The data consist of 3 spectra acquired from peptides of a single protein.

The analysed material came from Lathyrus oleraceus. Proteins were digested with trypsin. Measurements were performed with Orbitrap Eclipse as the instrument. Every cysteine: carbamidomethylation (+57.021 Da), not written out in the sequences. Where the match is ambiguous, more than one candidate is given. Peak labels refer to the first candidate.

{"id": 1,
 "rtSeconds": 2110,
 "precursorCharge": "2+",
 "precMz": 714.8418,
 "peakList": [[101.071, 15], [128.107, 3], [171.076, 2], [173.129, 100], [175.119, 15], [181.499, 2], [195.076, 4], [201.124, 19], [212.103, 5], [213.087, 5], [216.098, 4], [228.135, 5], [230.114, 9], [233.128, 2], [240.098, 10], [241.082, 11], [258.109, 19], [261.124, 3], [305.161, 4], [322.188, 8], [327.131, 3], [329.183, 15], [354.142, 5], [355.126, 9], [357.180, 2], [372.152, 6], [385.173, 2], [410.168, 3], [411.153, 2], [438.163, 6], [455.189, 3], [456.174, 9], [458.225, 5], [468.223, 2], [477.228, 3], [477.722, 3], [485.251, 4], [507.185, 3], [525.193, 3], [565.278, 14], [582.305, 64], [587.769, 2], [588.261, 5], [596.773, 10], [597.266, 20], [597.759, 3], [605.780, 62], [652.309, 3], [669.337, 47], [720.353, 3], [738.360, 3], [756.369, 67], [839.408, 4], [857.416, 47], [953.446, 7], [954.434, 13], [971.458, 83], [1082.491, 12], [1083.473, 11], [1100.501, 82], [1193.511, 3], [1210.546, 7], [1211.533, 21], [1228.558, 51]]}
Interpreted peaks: {"y1 +R": 175.119, "y2 +F": 322.188, "y3 +Y": 485.251, "y4 +P": 582.305, "y5 +S": 669.337, "y6 +S": 756.369, "y7 +T": 857.416, "y8 +N": 971.458, "y9 +E": 1100.501, "y10 +Q": 1228.558, "b2 +TV": 201.124, "b3 +Q": 329.183, "b4 +E": 458.225, "y2-NH3": 305.161, "y3-NH3": 468.223, "y4-NH3": 565.278, "y5-NH3": 652.309, "y6-H2O": 738.360, "y7-H2O": 839.408, "y8-H2O": 953.446, "y8-NH3": 954.434, "y8-H2O++": 477.228, "y8-NH3++": 477.722, "y9-H2O": 1082.491, "y9-NH3": 1083.473, "y10-H2O": 1210.546, "y10-NH3": 1211.533, "y10-H2O++": 605.780, "a2": 173.129, "internal NT": 216.098, "internal VQ": 228.135, "internal QE-CO": 230.114, "internal PY-CO": 233.128, "internal QE-H2O": 240.098, "internal QE": 258.109, "internal PY": 261.124, "internal QEN-H2O": 354.142, "internal VQE": 357.180, "internal QEN": 372.152, "Q immonium": 101.071}
Interpretation: TVQENTSSPYFR
Est. probability: 99%

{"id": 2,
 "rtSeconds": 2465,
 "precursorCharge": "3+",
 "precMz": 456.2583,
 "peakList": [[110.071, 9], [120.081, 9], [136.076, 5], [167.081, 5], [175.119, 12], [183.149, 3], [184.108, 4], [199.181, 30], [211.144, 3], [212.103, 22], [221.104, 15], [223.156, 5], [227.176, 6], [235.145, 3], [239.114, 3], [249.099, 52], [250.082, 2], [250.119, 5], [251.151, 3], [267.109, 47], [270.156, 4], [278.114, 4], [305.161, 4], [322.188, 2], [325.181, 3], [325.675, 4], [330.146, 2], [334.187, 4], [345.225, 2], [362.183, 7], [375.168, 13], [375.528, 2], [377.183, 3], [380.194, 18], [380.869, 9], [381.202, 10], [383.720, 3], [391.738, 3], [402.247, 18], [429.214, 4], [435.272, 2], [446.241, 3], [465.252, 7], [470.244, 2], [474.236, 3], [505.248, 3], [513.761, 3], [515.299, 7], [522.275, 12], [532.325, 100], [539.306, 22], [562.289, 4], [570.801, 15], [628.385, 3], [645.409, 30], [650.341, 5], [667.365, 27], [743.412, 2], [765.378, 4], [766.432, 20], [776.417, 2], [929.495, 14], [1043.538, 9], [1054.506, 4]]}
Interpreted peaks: {"y1 +R": 175.119, "y3 +GL": 345.225, "y4 +G": 402.247, "y5 +H": 539.306, "y5++": 270.156, "y6 +Q": 667.365, "y6++": 334.187, "y7 +V": 766.432, "y7++": 383.720, "y8 +Y": 929.495, "y8++": 465.252, "y9 +N": 1043.538, "y9++": 522.275, "y10++ +P": 570.801, "y10+++": 380.869, "b2 +IL": 227.176, "y6-NH3": 650.341, "y6-NH3++": 325.675, "y9-NH3++": 513.761, "y10-NH3++": 562.289, "a2": 199.181, "internal PNY": 375.168, "internal NYV": 377.183, "internal PNYV": 474.236, "H immonium": 110.071, "Y immonium": 136.076, "y10+++ 13C": 381.202}
Interpretation: ILPNYVQHGGLR
Est. probability: 99%
Probably co-isolated: EHIPLFR (2+, m/z 456.26): b2 267.109, y2 322.188, b3 380.194, y3 435.272, y4 532.325, y5 645.409

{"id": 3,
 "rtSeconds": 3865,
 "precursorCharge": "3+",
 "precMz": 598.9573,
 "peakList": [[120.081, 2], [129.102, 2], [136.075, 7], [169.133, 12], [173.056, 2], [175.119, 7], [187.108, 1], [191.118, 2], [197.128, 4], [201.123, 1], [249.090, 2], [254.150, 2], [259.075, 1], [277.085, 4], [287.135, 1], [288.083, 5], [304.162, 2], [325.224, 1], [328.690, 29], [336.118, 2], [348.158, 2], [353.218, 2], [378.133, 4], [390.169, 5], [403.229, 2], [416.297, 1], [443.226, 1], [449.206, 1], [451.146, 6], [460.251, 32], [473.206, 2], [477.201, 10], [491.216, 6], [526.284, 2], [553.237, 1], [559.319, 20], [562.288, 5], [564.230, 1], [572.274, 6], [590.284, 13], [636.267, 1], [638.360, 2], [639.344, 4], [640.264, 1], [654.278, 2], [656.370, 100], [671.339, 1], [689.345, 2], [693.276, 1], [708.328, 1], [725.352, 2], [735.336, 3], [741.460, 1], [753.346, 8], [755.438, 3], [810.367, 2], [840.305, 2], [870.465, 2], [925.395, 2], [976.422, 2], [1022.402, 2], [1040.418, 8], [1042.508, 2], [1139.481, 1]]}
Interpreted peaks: {"y1 +R": 175.119, "y2 +E": 304.162, "y3 +V": 403.229, "y4 +G": 460.251, "y5 +V": 559.319, "y6 +P": 656.370, "y6++": 328.690, "y7 +V": 755.438, "y8 +D": 870.465, "y10 +GD": 1042.508, "b2 +VT": 201.123, "b3 +M[Oxidation]": 348.158, "b4 +E": 477.201, "b5 +L": 590.284, "b6 +Y": 753.346, "b7 +G": 810.367, "b8 +D": 925.395, "b9 +D": 1040.418, "b10 +V": 1139.481, "y2-NH3": 287.135, "y4-NH3": 443.226, "y6-H2O": 638.360, "y6-NH3": 639.344, "b5-CH4SO": 526.284, "b5-H2O": 572.274, "b6-CH4SO": 689.345, "b6-H2O": 735.336, "b9-CH4SO": 976.422, "b9-H2O": 1022.402, "a4": 449.206, "a5": 562.288, "a6": 725.352, "internal VP-CO": 169.133, "internal GD": 173.056, "internal VP": 197.128, "internal TM[Oxidation]": 249.090, "internal PVG": 254.150, "internal M[Oxidation]E-H2O": 259.075, "internal M[Oxidation]E": 277.085, "internal GDD": 288.083, "internal YGD": 336.118, "internal VPVG": 353.218, "internal TM[Oxidation]E": 378.133, "internal M[Oxidation]EL": 390.169, "internal YGDD": 451.146, "internal TM[Oxidation]EL": 491.216, "Y immonium": 136.075}
Interpretation: VTM[Oxidation]ELYGDDVPVGVER
Est. probability: 99%

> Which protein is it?
PPIase cyclophilin-type domain-containing protein (KIW84_041491, A0A9D4XD10, Pisum sativum).

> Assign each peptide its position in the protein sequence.
VTMELYGDDVPVGVER (114-129), ILPNYVQHGGLR (150-161), TVQENTSSPYFR (277-288).

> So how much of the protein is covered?
The coverage comes to 40 of 321 residues, or 12%.